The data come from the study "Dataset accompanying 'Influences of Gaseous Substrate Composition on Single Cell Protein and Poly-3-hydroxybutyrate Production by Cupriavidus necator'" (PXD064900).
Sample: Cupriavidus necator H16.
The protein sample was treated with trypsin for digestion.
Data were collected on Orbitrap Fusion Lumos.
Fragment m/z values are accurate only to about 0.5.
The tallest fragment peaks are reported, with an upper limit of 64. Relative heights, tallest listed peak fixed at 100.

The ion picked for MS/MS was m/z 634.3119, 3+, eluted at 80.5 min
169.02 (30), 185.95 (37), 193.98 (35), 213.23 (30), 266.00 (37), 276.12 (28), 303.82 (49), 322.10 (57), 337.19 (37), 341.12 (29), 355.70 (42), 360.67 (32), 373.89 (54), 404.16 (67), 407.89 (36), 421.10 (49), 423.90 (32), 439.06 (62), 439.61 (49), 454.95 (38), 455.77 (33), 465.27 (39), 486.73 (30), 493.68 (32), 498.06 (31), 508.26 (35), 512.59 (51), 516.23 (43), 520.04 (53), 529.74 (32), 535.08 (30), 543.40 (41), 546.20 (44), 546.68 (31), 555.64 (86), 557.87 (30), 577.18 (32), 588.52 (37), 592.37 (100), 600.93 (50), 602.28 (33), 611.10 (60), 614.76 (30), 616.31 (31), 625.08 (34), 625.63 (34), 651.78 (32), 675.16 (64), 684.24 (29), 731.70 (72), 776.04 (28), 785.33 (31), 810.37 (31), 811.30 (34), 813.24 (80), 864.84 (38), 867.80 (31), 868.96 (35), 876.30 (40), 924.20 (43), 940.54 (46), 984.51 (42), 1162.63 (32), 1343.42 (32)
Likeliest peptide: M(+15.99)KYIEEFRDGELAQR
Match probability: 99%
Modifications: oxidation on M1 | Theoretical neutral mass: 1899.9149 Da | Backbone bonds with an ion: 8 of 14 | Organism: Cupriavidus necator | Residues whose order the peaks leave open: M1-K2, F7-D9, E11-L12, A13-R15
Peak identities: {"813.24": "y13^2+", "731.70": "y12^2+", "675.16": "y11^2+", "439.06": "b3", "611.10": "y10^2+", "373.89": "y3", "546.20": "y9^2+", "616.31": "y5", "810.37": "b6", "614.76": "b9^2+", "535.08": "b4-17", "341.12": "b5^2+", "276.12": "b2"}